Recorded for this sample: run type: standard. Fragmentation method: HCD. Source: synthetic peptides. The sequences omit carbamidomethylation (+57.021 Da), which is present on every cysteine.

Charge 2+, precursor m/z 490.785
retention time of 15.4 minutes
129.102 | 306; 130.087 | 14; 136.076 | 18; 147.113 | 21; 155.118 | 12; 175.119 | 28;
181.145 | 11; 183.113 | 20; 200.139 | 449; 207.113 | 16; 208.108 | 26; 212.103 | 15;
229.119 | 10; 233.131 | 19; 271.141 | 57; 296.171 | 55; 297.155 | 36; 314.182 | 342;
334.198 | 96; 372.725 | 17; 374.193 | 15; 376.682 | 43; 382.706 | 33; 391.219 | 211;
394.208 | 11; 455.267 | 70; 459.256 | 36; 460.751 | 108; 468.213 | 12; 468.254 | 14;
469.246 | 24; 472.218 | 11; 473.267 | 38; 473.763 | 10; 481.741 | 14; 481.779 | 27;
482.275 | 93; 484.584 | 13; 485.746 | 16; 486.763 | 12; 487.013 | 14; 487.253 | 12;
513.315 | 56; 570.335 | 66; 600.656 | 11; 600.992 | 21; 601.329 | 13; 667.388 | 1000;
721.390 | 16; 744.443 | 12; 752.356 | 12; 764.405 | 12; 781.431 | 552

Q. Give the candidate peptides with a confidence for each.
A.
1. AKNPGPQLR [firm, 99%]

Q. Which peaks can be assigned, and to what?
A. y1 (175.119) | y4 (513.315) | y5 (570.335) | y6 (667.388) | y6^2+ (334.198) | y7 (781.431) | y7^2+ (391.219) | y8^2+ (455.267) | b2 (200.139) | b3 (314.182) | b5 (468.254) | y7-NH3 (764.405) | y7-NH3^2+ (382.706) | b2-NH3 (183.113) | b3-H2O (296.171) | b3-NH3 (297.155) | b4-NH3 (394.208) | precursor-H2O^2+ (481.779) | precursor-NH3^2+ (482.275) | int(NP) (212.103)

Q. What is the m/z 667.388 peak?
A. m/z 667.388, ion y6, the last 6 residues (PGPQLR), charge 1+.